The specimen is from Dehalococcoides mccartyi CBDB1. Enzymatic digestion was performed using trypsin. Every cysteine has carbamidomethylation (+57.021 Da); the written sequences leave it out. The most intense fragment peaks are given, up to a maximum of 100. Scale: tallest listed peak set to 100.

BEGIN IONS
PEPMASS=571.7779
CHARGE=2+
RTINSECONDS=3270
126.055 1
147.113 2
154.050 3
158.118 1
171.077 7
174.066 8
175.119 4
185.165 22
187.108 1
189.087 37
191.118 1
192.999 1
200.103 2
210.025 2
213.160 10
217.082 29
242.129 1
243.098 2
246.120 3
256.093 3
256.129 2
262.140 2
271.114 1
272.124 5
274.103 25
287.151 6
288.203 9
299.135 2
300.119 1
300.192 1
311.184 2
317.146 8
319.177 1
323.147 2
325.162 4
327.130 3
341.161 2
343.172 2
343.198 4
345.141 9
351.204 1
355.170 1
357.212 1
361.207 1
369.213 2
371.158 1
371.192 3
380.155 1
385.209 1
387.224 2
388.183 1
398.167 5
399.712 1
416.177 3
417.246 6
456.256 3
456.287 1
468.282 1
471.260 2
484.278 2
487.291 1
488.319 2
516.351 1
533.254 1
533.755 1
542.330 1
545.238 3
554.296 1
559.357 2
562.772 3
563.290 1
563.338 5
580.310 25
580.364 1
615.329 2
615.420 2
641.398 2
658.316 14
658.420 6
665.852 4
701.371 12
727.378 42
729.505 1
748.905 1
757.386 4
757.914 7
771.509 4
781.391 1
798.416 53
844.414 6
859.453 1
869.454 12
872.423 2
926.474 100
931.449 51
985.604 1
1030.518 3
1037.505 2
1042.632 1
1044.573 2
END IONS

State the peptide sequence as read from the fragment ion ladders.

The neutral mass calculated from the precursor m/z 571.7779 and charge 2+ is 1141.541 Da.

Beginning at water plus a proton (19.018), read the y ions from the C-terminus:
y1 175.119: +156.101 = R
y2 288.203: +113.084 = L/I
y3 417.246: +129.043 = E
y4 580.310: +163.064 = Y
y5 727.378: +147.068 = F
y6 798.416: +71.038 = A
y7 869.454: +71.038 = A
y8 926.474: +57.020 = G
From the last y ion to the intact peptide (MH+): 216.07 = possibly D + T, or E + S

b ions, from the N-terminus, starting at a proton (1.007):
b2 217.082: +216.075 = possibly D + T, or E + S
b3 274.103: +57.021 = G
b4 345.141: +71.038 = A
b5 416.177: +71.036 = A

Sequence with mass gaps: (216.075 Da)GAAFYELR. L stands for leucine or isoleucine, which have the same mass.

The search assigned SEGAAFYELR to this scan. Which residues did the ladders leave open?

216.075 = SE (calculated 216.075)
Total: 1141.540 Da calculated, 1141.541 Da from the precursor.

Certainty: secure
Assigned peaks:
- 175.119: y1
- 288.203: y2
- 417.246: y3
- 580.310: y4
- 727.378: y5
- 798.416: y6
- 399.712: y6(2+)
- 869.454: y7
- 926.474: y8
- 217.082: b2
- 274.103: b3
- 345.141: b4
- 416.177: b5
- 781.391: y6-NH3
- 1037.505: y9-H2O
- 256.093: b3-H2O
- 327.130: b4-H2O
- 398.167: b5-H2O
- 545.238: b6-H2O
- 189.087: a2
- 317.146: a4
- 388.183: a5
- 562.772: p-H2O(2+)
- 200.103: internal GAA